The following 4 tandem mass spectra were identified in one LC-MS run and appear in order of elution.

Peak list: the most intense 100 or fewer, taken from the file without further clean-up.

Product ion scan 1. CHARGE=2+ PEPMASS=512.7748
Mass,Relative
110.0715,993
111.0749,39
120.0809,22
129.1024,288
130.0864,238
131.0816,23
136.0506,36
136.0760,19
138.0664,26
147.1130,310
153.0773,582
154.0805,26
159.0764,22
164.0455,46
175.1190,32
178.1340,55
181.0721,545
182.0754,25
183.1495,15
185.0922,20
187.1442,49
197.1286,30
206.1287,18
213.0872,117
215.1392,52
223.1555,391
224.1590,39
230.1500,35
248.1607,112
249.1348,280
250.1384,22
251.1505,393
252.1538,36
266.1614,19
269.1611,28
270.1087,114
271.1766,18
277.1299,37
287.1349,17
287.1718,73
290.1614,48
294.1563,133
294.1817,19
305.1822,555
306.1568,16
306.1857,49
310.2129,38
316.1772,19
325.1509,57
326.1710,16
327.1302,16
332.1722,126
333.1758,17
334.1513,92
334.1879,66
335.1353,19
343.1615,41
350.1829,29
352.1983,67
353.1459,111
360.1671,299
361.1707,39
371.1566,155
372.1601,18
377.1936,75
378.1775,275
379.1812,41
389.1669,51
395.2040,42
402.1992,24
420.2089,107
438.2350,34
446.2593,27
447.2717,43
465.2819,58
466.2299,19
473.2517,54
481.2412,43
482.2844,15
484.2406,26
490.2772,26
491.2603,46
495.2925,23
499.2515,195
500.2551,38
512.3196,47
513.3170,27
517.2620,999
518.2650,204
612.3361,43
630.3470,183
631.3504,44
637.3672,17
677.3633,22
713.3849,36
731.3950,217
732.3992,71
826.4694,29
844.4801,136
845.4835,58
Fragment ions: 517.26 y5 | 110.07 H immonium | 153.08 a1 | 305.18 y3 | 181.07 b1 | 147.11 y1 | 129.10 y1-H2O | 130.09 y1-NH3 | 731.40 y7 | 518.27 y5 13C | 499.25 y5-H2O | 630.35 y6 | 371.16 PDGT internal | 844.48 y8 | 294.16 b2 | 213.09 PD internal | 270.11 PDG internal | 248.16 y2 | 420.21 y4 | 377.19 b3-H2O | 287.17 y3-H2O | 732.40 y7 13C | 845.48 y8 13C | 215.14 LT internal | 306.19 y3 13C | 187.14 LT-CO internal | 631.35 y6 13C | 612.34 y6-H2O | 395.20 b3 | 111.07 H immonium 13C | 500.26 y5-H2O 13C | 713.38 y7-H2O | 230.15 y2-H2O | 197.13 LT-H2O internal | 826.47 y8-H2O | 490.28 b4-H2O | 154.08 a1 13C | 182.08 b1 13C | 402.20 y4-H2O | 131.08 GT-CO internal | 159.08 GT internal | 185.09 PD-CO internal | 266.16 a2 | 372.16 PDGT internal 13C | 326.17 LPD internal
First choice: [+43.0058]-HLTLPDGTK
How sure: 0.99

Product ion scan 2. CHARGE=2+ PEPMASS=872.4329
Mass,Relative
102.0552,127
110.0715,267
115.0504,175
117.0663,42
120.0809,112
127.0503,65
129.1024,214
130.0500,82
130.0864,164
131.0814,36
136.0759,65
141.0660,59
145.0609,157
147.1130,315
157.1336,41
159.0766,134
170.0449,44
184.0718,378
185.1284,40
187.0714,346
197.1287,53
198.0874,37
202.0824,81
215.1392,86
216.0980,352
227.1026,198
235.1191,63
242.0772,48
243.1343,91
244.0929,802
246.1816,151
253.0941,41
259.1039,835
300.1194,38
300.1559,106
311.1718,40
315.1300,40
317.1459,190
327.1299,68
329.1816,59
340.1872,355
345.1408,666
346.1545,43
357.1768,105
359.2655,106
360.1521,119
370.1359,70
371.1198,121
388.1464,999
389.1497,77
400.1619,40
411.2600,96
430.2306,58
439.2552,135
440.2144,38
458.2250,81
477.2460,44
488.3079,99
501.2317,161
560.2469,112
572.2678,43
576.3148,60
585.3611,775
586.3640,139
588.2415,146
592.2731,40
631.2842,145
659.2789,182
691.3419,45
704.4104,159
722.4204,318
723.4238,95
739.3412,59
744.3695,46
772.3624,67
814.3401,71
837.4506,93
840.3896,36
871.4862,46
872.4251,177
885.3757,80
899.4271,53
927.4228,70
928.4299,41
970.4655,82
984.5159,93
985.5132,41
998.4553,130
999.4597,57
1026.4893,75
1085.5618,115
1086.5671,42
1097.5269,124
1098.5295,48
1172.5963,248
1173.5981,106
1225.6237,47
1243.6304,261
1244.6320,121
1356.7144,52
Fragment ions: 388.15 b4 | 259.10 b3 | 244.09 GGE internal | 585.36 y5 | 184.07 b2-H2O | 340.19 PEL internal | 187.07 GE internal | 722.42 y6 | 147.11 y1 | 110.07 H immonium | 1243.63 y11 | 1172.60 y10 | 129.10 y1-H2O | 227.10 PE internal | 115.05 GG internal | 130.09 y1-NH3 | 501.23 b5 | 704.41 y6-H2O | 145.06 b1 | 246.18 y2 | 586.36 y5 13C | 439.26 PELV internal | 159.08 AS internal | 102.06 E immonium | 1244.63 y11 13C | 360.15 a4 | 1085.56 y9 | 120.08 F immonium | 300.16 GEI internal | 1173.60 y10 13C | 359.27 y3 | 357.18 GGEI internal | 488.31 y4 | 723.42 y6 13C | 984.52 y8 | 837.45 y7 | 243.13 EI internal | 215.14 EI-CO internal | 202.08 b2 | 389.15 b4 13C | 370.14 b4-H2O | 235.12 HP internal | 141.07 AS-H2O internal | 1356.71 y12 | 1225.62 y11-H2O | 477.25 HPEL internal | 572.27 b6 | 117.07 a1 | 1086.57 y9 13C | 157.13 IA-CO internal | 985.51 y8 13C | 253.09 DH internal | 400.16 FDH internal | 185.13 IA internal | 131.08 AS-CO internal
First choice: [+43.0058]-TGGEIASTFDHPELVK
How sure: 0.99

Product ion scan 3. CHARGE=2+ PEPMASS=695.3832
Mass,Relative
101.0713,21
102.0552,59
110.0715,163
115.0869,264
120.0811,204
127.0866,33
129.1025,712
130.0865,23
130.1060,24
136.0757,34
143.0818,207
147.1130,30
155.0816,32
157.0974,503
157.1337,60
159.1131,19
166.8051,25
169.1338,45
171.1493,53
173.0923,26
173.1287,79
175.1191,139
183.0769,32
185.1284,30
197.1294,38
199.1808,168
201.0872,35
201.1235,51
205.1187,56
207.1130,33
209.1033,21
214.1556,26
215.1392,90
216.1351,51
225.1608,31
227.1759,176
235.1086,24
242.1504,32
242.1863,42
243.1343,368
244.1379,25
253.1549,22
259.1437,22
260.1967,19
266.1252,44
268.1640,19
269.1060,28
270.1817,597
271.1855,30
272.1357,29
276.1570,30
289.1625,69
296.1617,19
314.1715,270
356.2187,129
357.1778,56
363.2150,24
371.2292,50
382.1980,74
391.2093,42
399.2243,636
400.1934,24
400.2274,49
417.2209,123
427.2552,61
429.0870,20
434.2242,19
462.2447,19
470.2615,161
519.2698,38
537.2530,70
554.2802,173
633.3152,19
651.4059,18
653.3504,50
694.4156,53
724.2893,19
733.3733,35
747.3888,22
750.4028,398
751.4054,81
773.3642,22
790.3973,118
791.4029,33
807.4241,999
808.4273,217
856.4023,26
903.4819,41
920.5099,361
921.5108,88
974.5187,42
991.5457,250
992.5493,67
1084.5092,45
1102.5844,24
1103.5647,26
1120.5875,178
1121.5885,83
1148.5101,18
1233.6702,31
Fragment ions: 807.42 y7 | 129.10 a1 | 399.22 b3 | 270.18 b2 | 157.10 b1 | 750.40 y6 | 243.13 LE internal | 920.51 y8 | 314.17 LEA internal | 991.55 y9 | 808.43 y7 13C | 1120.59 y10 | 554.28 y4 | 110.07 H immonium | 470.26 b4 | 175.12 y1 | 417.22 y3 | 790.40 y7-NH3 | 215.14 LE-CO internal | 921.51 y8 13C | 1121.59 y10 13C | 751.41 y6 13C | 537.25 y4-NH3 | 289.16 y2 | 992.55 y9 13C | 427.26 LEAI internal | 157.13 AI-CO internal | 102.06 E immonium | 371.23 a3 | 653.35 y5 | 400.23 b3 13C | 169.13 PV-CO internal | 266.13 HQ internal | 242.19 a2 | 974.52 y9-NH3 | 391.21 GPVH internal | 903.48 y8-NH3 | 197.13 PV internal | 201.09 EA internal | 733.37 y6-NH3 | 127.09 GP-CO internal | 791.40 y7-NH3 13C | 155.08 GP internal | 242.15 AIG internal | 183.08 EA-H2O internal | 1233.67 y11 | 271.19 b2 13C | 185.13 AI internal | 272.14 y2-NH3 | 173.09 EA-CO internal | 1103.56 y10-NH3 | 244.14 LE internal 13C | 1102.58 y10-H2O | 400.19 y3-NH3 | 130.11 a1 13C | 101.07 Q immonium | 296.16 LEA-H2O internal | 462.24 PVHQ internal | 268.16 IGP internal
First choice: [+43.0058]-LLEAIGPVHQNR
How sure: 0.99

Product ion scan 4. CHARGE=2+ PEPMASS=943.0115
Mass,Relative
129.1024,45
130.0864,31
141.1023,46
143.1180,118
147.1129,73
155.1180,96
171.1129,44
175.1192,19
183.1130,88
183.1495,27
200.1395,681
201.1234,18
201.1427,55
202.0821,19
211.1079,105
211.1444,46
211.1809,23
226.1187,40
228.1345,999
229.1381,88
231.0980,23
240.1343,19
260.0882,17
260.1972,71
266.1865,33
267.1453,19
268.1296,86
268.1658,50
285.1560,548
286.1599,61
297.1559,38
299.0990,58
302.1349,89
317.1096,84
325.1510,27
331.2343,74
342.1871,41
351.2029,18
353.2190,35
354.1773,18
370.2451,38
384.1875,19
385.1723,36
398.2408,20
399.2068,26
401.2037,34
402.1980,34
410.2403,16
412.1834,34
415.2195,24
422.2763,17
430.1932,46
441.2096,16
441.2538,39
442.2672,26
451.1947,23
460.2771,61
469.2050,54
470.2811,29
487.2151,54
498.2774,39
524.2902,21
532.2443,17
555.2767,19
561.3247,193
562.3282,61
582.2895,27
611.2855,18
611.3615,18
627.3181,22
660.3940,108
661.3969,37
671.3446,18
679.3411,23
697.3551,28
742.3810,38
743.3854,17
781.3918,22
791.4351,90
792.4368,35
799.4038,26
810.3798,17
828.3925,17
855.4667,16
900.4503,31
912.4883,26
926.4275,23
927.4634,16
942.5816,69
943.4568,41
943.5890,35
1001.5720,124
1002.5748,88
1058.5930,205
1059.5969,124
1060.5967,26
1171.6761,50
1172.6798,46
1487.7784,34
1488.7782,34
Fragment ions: 228.13 b2 | 200.14 a2 | 285.16 b3 | 1058.59 y10 | 561.32 y5 | 1001.57 y9 | 1059.60 y10 13C | 143.12 IG-CO internal | 660.39 y6 | 211.11 b2-NH3 | 791.44 y7 | 302.13 TEA internal | 183.11 VT-H2O internal | 229.14 b2 13C | 1002.57 y9 13C | 268.13 b3-NH3 | 317.11 GGSD internal | 331.23 y3 | 147.11 y1 | 260.20 y2 | 286.16 b3 13C | 562.33 y5 13C | 460.28 y4 | 201.14 a2 13C | 268.17 LGP internal | 1171.68 y11 | 211.14 PL internal | 1172.68 y11 13C | 129.10 y1-H2O | 171.11 IG internal | 342.19 PLM internal | 441.25 PLMV internal | 370.25 a4 | 661.40 y6 13C | 792.44 y7 13C | 1488.78 y15 13C | 401.20 VTEA internal | 1487.78 y15 | 130.09 y1-NH3 | 183.15 PL-CO internal | 582.29 b7-NH3 | 399.21 GPLM internal | 442.27 y4-H2O | 1060.60 y10 13C2 | 415.22 TEAL internal | 231.10 TE internal | 398.24 b4 | 202.08 GGS internal | 267.15 b3-H2O | 671.34 PLMVTE internal | 201.12 VT internal | 260.09 GSD internal
First choice: NIGIGGSDLGPLMVTEALK
How sure: 0.99

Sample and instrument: Origin (species): Homo sapiens. Sample details: clinical group: histologically normal; time: adult; material: monocytes; extract: basic reversed-phase peptide fractionation; method: basic reversed-phase fractionation, LTQ Orbitrap Velos; fraction: 15. Peptides were fragmented with HCD.